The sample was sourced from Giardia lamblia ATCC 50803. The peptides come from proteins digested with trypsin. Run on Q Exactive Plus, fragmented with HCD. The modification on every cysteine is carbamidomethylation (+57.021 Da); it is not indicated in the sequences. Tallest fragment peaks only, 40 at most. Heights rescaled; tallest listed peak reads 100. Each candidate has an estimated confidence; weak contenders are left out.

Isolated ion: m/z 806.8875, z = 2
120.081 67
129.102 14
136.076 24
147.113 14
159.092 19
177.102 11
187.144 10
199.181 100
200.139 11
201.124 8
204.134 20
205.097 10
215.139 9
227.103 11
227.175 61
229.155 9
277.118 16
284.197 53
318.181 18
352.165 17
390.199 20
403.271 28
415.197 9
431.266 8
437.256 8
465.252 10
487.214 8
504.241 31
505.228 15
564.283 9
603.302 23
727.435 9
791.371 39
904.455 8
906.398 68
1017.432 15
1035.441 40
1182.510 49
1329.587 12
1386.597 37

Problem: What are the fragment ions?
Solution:
ion	m/z
imm. F	120.081
y1-H2O	129.102
y1	147.113
internal-GF-CO	177.102
a2	199.181
y2	204.134
internal-GF	205.097
b2	227.175
internal-FE	277.118
b3	284.197
internal-LGF	318.181
internal-GFF	352.165
y4	390.199
a4	403.271
b4	431.266
internal-LGFF	465.252
y5-NH3	487.214
y5	504.241
y8	791.371
y9	906.398
y10-H2O	1017.432
y10	1035.441
y11	1182.510
y12	1329.587
y13	1386.597

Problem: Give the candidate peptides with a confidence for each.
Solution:
#1 ILGFFEN[Deamidated]GMVNGEGK	near certain, 99%

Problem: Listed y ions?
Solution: y1, y2, y4, y5, y8, y9, y10, y11, y12 and y13.

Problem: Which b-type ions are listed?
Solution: b2, b3 and b4.